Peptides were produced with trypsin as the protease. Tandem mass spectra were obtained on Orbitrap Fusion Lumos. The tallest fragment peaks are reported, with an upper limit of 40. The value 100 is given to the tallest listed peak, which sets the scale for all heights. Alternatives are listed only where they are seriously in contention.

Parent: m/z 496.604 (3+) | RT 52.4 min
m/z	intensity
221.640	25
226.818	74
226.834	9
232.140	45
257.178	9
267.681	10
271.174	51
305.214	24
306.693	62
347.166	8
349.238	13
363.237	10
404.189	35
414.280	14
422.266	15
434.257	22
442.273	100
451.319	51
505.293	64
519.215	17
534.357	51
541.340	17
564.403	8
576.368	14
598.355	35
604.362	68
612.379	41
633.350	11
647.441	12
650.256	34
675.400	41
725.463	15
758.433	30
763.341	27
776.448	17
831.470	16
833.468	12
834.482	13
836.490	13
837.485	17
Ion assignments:
ion	m/z
y2	232.140
y3	347.166
y4	404.189
y5	519.215
y6	650.256
y7	763.341
b1	442.273
b1++	221.640
b2	541.340
b2++	271.174
b3	612.379
b3++	306.693
b4	725.463
b4++	363.237
a1	414.280
tag ion	305.214
Putative IDs: {"[TMTpro]-HVAIIMDGN[Deamidated]GR": "very high"}
Modified residues: a TMTpro tag on the N-terminus and deamidation on N9
Elemental formula: C57[13C]7H107N17[15N]2O19S
Theoretical neutral mass: 1486.7887 Da
Intensity explained: 46%
Bonds covered: 9 of 10
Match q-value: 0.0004